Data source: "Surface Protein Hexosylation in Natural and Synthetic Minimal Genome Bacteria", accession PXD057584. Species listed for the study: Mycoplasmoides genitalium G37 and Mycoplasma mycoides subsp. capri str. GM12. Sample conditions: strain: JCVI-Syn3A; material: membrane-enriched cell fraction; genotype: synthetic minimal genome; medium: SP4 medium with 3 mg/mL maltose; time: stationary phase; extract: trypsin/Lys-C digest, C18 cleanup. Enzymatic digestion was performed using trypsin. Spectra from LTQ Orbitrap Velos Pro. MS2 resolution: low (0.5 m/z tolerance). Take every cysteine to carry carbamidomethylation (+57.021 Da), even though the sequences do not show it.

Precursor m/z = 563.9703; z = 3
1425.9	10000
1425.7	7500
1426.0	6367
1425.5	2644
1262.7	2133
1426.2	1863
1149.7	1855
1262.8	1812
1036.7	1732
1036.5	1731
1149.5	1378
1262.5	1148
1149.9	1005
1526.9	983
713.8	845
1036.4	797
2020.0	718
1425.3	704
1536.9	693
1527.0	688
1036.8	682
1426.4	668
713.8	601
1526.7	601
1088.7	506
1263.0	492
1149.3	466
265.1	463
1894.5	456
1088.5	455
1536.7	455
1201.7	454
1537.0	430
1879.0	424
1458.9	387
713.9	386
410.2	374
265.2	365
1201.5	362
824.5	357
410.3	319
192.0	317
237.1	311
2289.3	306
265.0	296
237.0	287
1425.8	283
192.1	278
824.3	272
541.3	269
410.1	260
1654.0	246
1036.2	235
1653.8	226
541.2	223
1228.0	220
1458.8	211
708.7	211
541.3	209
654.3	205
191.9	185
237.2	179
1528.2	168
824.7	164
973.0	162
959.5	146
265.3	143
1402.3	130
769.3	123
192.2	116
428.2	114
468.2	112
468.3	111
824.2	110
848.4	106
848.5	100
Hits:
#1 YTYILPDLATHNLR (85%)
#2 anything else (15%)
Chemical formula: C78H120N20O22; Cleavages seen: 6 of 13; Cleavage: one end was not made by the enzyme
Peaks accounted for: a2 237.1, b2 265.1, b3-H2O 410.2, b3 428.2, b4 541.3, b5 654.3, y12++ 713.8, y7 824.5, y9 1036.7, y10 1149.7, y11 1262.7, y12 1425.9, y13 1526.9